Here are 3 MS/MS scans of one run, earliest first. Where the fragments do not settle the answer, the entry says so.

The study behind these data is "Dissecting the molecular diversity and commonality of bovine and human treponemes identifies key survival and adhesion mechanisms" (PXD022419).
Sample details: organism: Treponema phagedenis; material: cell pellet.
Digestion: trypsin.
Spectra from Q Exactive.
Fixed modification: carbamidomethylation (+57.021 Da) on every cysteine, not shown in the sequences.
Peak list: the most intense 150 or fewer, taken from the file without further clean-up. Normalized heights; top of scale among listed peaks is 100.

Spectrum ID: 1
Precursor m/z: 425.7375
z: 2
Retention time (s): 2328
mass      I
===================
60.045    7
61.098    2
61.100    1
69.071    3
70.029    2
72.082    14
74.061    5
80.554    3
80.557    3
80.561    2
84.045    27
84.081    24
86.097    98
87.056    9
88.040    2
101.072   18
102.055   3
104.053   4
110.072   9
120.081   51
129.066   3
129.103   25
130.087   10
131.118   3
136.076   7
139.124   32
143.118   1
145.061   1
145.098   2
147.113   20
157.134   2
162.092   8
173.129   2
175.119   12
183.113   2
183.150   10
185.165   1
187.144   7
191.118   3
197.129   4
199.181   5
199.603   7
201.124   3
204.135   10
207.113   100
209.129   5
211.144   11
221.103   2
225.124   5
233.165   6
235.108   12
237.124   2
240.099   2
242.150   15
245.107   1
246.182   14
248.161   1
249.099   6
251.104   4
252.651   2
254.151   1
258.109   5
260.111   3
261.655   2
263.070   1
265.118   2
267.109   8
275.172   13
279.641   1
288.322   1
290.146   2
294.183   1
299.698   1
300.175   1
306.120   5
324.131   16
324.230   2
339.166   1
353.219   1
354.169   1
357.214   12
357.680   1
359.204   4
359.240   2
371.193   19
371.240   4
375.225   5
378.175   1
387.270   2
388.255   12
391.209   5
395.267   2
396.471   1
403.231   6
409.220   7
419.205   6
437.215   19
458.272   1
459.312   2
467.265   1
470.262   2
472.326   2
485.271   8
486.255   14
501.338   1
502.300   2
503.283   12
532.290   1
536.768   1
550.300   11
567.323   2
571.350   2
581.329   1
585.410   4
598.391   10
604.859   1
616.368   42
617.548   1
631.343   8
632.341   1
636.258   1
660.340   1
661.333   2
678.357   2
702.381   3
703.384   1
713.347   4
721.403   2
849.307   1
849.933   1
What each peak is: 147.113 (y1+), 246.182 (y2+), 375.225 (y3+), 503.283 (y4+), 616.368 (y5+), 235.108 (b2+), 129.103 (y1-H2O+), 130.087 (y1-NH3+), 357.214 (y3-H2O+), 485.271 (y4-H2O+), 486.255 (y4-NH3+), 300.175 (y5-NH3++), 60.045 (a1+), 207.113 (a2+), 240.099 (internal QE-H2O), 242.150 (internal LQ), 258.109 (internal QE), 371.193 (internal LQE), 470.262 (internal LQEV), 72.082 (Imm-V), 84.045 (Imm-E-H2O), 84.081 (Imm-K-NH3), 86.097 (Imm-L/I), 101.072 (Imm-Q), 102.055 (Imm-E), 120.081 (Imm-F)
Call: SFLQEVK
How sure: probable
Calculated monoisotopic mass: 849.4596 Da; Error: +1.0 ppm; Bond coverage: 5 of 6
Probably mixed in: EHGIIQPIIAGK, charge 3, m/z 425.92; its peaks: 204.135 (y2+), 267.109 (b2+), 275.172 (y3+), 324.131 (b3+), 388.255 (y4+), 437.215 (b4+), 501.338 (y5+), 550.300 (b5+), 598.391 (y6+), 678.357 (b6+)

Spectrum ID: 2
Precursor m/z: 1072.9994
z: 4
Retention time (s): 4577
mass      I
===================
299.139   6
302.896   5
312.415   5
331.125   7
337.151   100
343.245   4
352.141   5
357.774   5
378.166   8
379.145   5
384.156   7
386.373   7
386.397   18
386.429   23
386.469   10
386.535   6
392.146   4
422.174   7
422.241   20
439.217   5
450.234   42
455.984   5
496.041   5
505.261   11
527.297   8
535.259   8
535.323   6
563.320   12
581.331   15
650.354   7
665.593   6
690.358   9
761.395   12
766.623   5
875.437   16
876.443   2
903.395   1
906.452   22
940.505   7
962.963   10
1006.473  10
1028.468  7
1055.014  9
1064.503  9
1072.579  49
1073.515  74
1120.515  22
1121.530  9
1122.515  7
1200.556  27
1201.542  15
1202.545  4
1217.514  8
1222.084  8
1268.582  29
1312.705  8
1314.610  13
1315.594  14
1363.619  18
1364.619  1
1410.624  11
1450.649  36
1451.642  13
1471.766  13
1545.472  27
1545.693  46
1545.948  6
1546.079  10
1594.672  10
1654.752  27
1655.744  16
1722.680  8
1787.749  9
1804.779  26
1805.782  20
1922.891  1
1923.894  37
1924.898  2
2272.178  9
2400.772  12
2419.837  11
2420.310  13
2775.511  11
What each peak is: none
Call: no peptide assigned

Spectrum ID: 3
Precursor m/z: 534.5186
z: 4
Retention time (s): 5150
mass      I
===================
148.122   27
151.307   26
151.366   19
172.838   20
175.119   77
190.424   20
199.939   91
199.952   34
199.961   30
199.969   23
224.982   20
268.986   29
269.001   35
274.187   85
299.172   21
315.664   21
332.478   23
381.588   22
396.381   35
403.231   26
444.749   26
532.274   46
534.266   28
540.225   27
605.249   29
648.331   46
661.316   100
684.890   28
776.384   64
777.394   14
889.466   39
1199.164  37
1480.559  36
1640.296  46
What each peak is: none
Call: no reliable match